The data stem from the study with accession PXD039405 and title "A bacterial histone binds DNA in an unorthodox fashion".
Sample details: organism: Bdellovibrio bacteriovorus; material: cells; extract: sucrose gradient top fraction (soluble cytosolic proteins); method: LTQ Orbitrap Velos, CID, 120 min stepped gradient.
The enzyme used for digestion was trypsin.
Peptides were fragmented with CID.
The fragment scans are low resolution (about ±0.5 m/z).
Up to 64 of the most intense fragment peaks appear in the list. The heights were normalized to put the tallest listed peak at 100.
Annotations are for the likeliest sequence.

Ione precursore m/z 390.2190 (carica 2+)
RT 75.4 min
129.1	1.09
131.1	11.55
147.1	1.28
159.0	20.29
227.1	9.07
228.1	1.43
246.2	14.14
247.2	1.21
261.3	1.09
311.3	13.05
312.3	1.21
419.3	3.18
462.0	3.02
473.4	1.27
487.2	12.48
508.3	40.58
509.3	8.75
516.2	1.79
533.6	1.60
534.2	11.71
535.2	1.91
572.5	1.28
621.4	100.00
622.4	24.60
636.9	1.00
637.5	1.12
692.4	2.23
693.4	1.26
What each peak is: 147.1 -> y1 | 246.2 -> y2 | 508.3 -> y4 | 621.4 -> y5 | 311.3 -> y5^2 | 692.4 -> y6 | 159.0 -> b2 | 419.3 -> b4 | 534.2 -> b5 | 131.1 -> a2 | 509.3 -> y4 isotope | 535.2 -> b5 isotope | 622.4 -> y5 isotope | 693.4 -> y6 isotope
Peptide candidates:
- SALFDVK [99%]
PTMs: none; Calculated mass: 778.4225 Da; Error: +1.2 ppm; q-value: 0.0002; Precursor neutral mass: 778.423 Da; Order not fixed by the main ion series: none